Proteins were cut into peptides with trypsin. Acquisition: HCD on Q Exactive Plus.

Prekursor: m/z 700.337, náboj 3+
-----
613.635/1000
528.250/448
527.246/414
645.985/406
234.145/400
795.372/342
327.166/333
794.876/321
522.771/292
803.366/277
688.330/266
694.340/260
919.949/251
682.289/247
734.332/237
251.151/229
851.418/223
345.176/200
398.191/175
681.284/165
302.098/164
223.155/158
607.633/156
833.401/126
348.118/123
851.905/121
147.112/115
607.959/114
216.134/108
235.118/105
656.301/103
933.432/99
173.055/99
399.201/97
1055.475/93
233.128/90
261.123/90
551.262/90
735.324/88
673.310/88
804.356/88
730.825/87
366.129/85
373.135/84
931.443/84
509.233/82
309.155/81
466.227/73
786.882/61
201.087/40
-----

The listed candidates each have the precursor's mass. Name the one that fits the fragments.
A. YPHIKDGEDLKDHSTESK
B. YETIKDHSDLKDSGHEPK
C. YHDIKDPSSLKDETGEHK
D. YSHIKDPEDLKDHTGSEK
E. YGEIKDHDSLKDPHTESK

A; YPHIKDGEDLKDHSTESK. b and y ions that find a matching peak: 17 for A, 2 for B, 1 for C, 1 for D and 3 for E.

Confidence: almost certain, 99%
What each peak is:
* 147.112 = y1
* 234.145 = y2
* 551.262 = y5
* 688.330 = y6
* 803.366 = y7
* 931.443 = y8
* 466.227 = y8++
* 522.771 = y9++
* 673.310 = y12++
* 730.825 = y13++
* 794.876 = y14++
* 851.418 = y15++
* 919.949 = y16++
* 613.635 = y16+++
* 645.985 = y17+++
* 261.123 = b2
* 1055.475 = b9
* 528.250 = b9++
* 933.432 = b16++
* 216.134 = y2-H2O
* 345.176 = y3-H2O
* 233.128 = a2
* 694.340 = prec-H2O+++
* 173.055 = int. DG
* 223.155 = int. HI-CO
* 235.118 = int. PH
* 251.151 = int. HI
* 302.098 = int. DGE
* 795.372 = y14++ iso1